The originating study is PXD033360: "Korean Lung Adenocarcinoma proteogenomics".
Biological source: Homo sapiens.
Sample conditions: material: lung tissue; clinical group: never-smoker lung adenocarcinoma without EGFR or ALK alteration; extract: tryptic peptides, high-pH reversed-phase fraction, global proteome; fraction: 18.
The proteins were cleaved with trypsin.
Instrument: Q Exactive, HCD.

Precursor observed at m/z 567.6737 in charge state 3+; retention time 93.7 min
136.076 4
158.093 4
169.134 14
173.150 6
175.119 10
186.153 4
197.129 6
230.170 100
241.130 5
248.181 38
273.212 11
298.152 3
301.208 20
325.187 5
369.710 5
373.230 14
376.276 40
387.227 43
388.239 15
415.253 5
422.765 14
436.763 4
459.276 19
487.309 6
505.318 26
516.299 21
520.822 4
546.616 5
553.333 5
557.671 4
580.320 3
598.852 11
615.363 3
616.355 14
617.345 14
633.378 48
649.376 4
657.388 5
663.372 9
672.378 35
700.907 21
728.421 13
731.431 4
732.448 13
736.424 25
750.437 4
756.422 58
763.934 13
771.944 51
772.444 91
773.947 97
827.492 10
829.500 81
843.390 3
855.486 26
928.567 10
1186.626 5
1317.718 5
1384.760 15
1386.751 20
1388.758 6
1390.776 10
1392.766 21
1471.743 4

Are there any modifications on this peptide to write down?
Yes, the peptide bears a TMT 6/10/11-plex tag on the N-terminus and a TMT 6/10/11-plex tag on K12.

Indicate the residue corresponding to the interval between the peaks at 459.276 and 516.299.
Taking the difference yields 57.023, in agreement with glycine (G), residue mass 57.021.

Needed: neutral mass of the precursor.
With 1.00728 as the proton mass, (m/z − 1.00728) × 3 = 1699.999 Da.

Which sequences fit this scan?
(+229.16)-ASAGTRVPVQEK(+229.16) (prob. 99%)

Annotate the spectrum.
376.28 y1 | 505.32 y2 | 633.38 y3 | 732.45 y4 | 829.50 y5 | 415.25 y5++ | 928.57 y6 | 657.39 y10++ | 700.91 y11++ | 301.21 b1 | 388.24 b2 | 459.28 b3 | 516.30 b4 | 617.35 b5 | 387.23 b6++ | 436.76 b7++ | 598.85 b10++ | 663.37 b11++ | 487.31 y2-H2O | 615.36 y3-H2O | 616.36 y3-NH3 | 756.42 b6-NH3 | 855.49 b7-NH3 | 273.21 a1 | 169.13 int VP-CO | 197.13 int VP | 325.19 int PVQ | 230.17 cleaved tag

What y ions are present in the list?
y1, y2, y3, y4, y5, y6, y10 and y11.

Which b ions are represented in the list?
b1, b2, b3, b4, b5, b6, b7, b10 and b11.

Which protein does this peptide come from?
Tuberin (TSC2, P49815), residues 1169 to 1180.